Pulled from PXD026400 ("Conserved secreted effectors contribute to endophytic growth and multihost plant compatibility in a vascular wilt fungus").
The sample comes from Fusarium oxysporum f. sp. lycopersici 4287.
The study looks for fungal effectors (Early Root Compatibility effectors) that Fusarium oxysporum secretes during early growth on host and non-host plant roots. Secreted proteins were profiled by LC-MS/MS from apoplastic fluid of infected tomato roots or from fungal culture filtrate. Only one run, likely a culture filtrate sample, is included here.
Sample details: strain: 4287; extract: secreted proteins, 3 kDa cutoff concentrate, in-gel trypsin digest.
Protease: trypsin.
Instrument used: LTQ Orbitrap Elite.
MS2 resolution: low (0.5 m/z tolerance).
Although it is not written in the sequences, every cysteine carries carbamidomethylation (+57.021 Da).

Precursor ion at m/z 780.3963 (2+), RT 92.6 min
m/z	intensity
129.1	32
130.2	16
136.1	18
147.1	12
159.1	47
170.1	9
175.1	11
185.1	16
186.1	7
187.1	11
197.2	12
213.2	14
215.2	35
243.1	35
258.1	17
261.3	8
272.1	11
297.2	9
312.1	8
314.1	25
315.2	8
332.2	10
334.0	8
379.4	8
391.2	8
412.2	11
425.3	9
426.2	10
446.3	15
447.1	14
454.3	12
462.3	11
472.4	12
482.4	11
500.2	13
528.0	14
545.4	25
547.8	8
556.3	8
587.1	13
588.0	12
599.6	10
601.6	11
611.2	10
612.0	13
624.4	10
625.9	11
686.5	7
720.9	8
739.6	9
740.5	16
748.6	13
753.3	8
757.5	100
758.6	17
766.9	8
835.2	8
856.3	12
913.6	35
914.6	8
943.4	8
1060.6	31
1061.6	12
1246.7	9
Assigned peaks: 147.1 [y1 +K]; 332.2 [y3 +GQ]; 446.3 [y4 +N]; 545.4 [y5 +V]; 757.5 [y7 +PD]; 379.4 [y7++]; 856.3 [y8 +V]; 913.6 [y9 +G]; 1060.6 [y10 +F]; 1246.7 [y11 +W]; 243.1 [b2 +EL]; 314.1 [b3 +A]; 500.2 [b4 +W]; 129.1 [y1-H2O]; 258.1 [y2-NH3]; 686.5 [b6-H2O]; 215.2 [a2]; 472.4 [a4]; 159.1 [imm. W]; 758.6 [y7 13C]; 914.6 [y9 13C]; 1061.6 [y10 13C]
Matches:
#1 ELAWFGVPDVNGQK - 99%
Mods: none
Formula: C72H106N18O21
Calculated monoisotopic mass: 1558.7780 Da
Explained intensity: 54%
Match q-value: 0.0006
Protein match: Extracellular membrane protein CFEM domain-containing protein (FOXG_02756, A0A0J9UGX5)
Protein positions: 283-296
Taxon: Fusarium oxysporum